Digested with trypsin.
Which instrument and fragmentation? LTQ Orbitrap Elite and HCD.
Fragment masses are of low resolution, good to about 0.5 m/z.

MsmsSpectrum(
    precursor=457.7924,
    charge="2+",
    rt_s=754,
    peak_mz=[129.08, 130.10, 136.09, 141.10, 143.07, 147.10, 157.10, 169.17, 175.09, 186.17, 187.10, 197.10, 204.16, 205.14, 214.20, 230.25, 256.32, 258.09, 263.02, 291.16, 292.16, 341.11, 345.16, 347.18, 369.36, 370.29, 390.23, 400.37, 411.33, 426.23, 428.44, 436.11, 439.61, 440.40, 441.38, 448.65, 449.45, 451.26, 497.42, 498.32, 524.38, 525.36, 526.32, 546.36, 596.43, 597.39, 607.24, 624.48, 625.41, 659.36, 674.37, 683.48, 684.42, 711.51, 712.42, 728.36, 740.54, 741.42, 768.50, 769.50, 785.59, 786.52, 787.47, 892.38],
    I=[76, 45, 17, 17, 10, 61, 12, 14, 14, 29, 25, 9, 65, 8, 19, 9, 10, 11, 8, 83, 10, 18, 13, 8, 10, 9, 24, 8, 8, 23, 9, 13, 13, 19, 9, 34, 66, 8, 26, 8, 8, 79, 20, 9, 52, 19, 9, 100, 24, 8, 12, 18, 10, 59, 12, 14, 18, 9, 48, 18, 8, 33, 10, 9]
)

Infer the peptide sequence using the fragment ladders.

For precursor m/z 457.7924 and charge 2+: neutral mass 913.570 Da.

The y ions, taken from the C-terminus, build up from water plus a proton (19.018):
y1 147.10: +128.08 = K/Q
y2 204.16: +57.06 = G
y3 291.16: +87.00 = S
y4 390.23: +99.07 = V
y? 546.36: +156.13 = a gap that may be R, or G + V (this step gives no order)
y? 659.36: +113.00 = L/I
MH+ - last y ion: 255.22 = a gap that may be R + V (this step gives no order)

In the b series, reading runs from the N-terminus and begins at a proton (1.007):
b2 256.32: +255.31 = a gap that may be R + V (this step gives no order)
b3 369.36: +113.04 = L/I
b4 426.23: +56.87 = G
b5 525.36: +99.13 = V
b6 624.48: +99.12 = V
b7 711.51: +87.03 = S
b8 768.50: +56.99 = G
Gap between the last b ion and the whole peptide (MH+, less water): 128.07 = K/Q

These steps get as far as [255.31]LGVVSG(K/Q), leaving the gaps open. Each L may be isoleucine.

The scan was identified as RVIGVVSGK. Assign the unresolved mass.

- RV: calculated 255.170, observed 255.31
Calculated mass 913.571 Da; observed 913.570 Da.

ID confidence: 0.99
Matched peaks: [(624.48, "b6"), (291.16, "y3"), (525.36, "b5"), (129.08, "a1"), (204.16, "y2"), (147.10, "y1"), (711.51, "b7"), (768.50, "b8"), (448.65, "prec-18^2"), (186.17, "y2-18"), (625.41, "b6+i"), (390.23, "y4"), (426.23, "b4"), (526.32, "b5+i"), (769.50, "b8+i"), (683.48, "a7"), (712.42, "b7+i"), (369.36, "b3"), (256.32, "b2"), (546.36, "y6"), (659.36, "y7"), (347.18, "b7-18^2")]